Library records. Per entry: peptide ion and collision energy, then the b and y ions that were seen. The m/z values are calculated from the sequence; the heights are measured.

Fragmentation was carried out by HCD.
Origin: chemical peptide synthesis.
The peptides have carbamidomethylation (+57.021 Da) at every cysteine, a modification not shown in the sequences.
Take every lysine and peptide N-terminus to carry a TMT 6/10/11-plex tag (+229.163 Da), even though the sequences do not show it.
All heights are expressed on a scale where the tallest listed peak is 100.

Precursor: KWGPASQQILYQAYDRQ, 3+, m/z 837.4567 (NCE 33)
147.08|2 y1
294.22|5 b1++
303.18|24 y2
387.26|6 b2++
415.77|13 b3++
418.20|3 y3
464.29|3 b4++
499.81|16 b5++
543.33|17 b6++
581.27|7 y4
587.43|9 b1
607.36|33 b7++
652.30|18 y5
671.39|100 b8++
727.93|55 b9++
773.51|4 b2
780.36|17 y6
784.47|36 b10++
830.53|5 b3
840.92|1 y14++
866.00|9 b11++
930.03|5 b12++
943.43|28 y7
965.55|3 b13++
998.62|3 b5
1056.51|30 y8
1085.65|3 b6
1104.60|3 b15++
1169.59|15 y9
1213.71|3 b7
1297.65|6 y10
1341.77|3 b8
1425.71|2 y11
1512.74|2 y12

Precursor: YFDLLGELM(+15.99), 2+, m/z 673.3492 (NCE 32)
166.05|86 y1
279.14|58 y2
393.23|7 b1
465.20|4 y4
540.30|6 b2
578.29|1 y5
655.33|62 b3
768.41|76 b4
881.50|52 b5
938.52|48 b6
1067.56|100 b7
1180.65|16 b8

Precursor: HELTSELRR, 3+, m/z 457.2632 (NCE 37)
175.12|100 y1
184.12|10 b1++
222.66|45 y3++
248.64|23 b2++
305.18|9 b3++
330.69|6 y5++
355.71|4 b4++
367.23|47 b1
381.22|10 y6++
437.76|19 y7++
444.30|5 y3
496.27|65 b2
502.28|10 y8++
573.35|4 y4
609.36|15 b3
660.38|9 y5
761.43|8 y6
874.51|5 y7
926.48|5 b6
1003.55|7 y8